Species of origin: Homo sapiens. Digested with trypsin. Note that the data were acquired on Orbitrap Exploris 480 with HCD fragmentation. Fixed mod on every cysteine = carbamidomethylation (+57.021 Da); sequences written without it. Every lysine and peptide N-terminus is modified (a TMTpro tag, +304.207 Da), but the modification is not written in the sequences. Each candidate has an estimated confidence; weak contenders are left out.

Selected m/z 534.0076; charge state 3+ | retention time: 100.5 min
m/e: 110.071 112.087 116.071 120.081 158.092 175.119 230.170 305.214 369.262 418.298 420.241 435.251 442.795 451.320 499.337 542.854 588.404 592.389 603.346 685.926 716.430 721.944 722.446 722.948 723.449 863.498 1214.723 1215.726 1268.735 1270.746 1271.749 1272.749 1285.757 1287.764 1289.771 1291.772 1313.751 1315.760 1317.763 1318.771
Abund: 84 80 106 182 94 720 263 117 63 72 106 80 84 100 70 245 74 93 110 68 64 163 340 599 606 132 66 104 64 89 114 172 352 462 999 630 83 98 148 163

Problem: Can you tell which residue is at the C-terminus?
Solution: The residue is arginine (R).

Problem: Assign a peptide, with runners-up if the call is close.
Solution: KFLSVLER
Confidence: very high, 99%

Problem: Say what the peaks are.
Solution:
m/z 112.09: imm(R-NH3)
m/z 120.08: imm(F)
m/z 158.09: y1-NH3+
m/z 175.12: y1+
m/z 305.21: cleaved tag
m/z 369.26: b1++
m/z 442.80: b2++
m/z 499.34: b3++
m/z 542.85: b4++
m/z 592.39: b5++
m/z 603.35: y5+
m/z 716.43: y6+
m/z 863.50: y7+